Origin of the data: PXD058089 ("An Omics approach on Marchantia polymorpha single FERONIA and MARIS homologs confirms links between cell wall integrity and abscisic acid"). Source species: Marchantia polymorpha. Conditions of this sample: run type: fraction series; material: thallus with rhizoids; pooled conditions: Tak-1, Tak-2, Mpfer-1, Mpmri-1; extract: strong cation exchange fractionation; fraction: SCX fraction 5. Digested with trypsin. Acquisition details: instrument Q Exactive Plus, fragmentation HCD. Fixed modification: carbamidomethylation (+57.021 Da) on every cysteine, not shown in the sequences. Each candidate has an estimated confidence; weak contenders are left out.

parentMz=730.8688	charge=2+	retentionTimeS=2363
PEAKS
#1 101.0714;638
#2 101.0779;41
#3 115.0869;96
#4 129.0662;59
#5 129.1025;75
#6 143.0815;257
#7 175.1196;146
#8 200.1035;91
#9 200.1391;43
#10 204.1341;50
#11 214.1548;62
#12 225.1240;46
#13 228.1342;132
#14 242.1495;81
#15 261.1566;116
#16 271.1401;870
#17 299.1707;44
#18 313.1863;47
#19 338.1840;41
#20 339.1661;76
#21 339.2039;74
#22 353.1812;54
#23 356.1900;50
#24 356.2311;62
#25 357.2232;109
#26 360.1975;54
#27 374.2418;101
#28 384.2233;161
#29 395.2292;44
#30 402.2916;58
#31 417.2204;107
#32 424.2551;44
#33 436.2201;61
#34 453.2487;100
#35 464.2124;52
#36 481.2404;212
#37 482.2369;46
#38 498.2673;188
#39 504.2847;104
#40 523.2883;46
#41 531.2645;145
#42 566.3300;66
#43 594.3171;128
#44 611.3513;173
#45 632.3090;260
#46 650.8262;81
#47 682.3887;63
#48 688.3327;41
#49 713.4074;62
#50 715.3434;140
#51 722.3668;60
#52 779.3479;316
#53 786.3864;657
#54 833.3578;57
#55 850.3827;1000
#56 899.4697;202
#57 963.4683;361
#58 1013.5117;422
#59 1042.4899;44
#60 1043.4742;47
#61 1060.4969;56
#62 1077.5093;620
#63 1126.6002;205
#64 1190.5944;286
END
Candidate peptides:
* AAQLNIAM[+15.9949]TNGNAR, confident
Modifications: oxidation on M8; Mass error: +2.0 ppm; From protein: Ribosomal protein L32e (AXG93_4875s1540, A0A176WNJ9); Position in protein: 113-126; Organism: Marchantia polymorpha; Measured neutral mass: 1459.723 Da; Order not shown by the fragments: N12-A13
Annotation: 101.0714 = imm(Q), 115.0869 = a2, 143.0815 = b2, 175.1196 = y1, 200.1035 = internal-AQ, 200.1391 = internal-LN-CO, 214.1548 = internal-QL-CO, 228.1342 = internal-LN, 242.1495 = internal-QL, 271.1401 = b3, 299.1707 = internal-NIA, 313.1863 = internal-AQL, 356.1900 = internal-QLN, 356.2311 = a4, 360.1975 = y3, 384.2233 = b4, 417.2204 = y4, 481.2404 = b5-NH3, 482.2369 = y9^2+, 498.2673 = b5, 531.2645 = y5, 611.3513 = b6, 632.3090 = y6, 650.8262 = y12-H2O^2+, 682.3887 = b7, 715.3434 = y7-CH4SO, 779.3479 = y7, 786.3864 = y8-CH4SO, 833.3578 = y8-NH3, 850.3827 = y8, 899.4697 = y9-CH4SO, 963.4683 = y9, 1013.5117 = y10-CH4SO, 1077.5093 = y10, 1126.6002 = y11-CH4SO, 1190.5944 = y11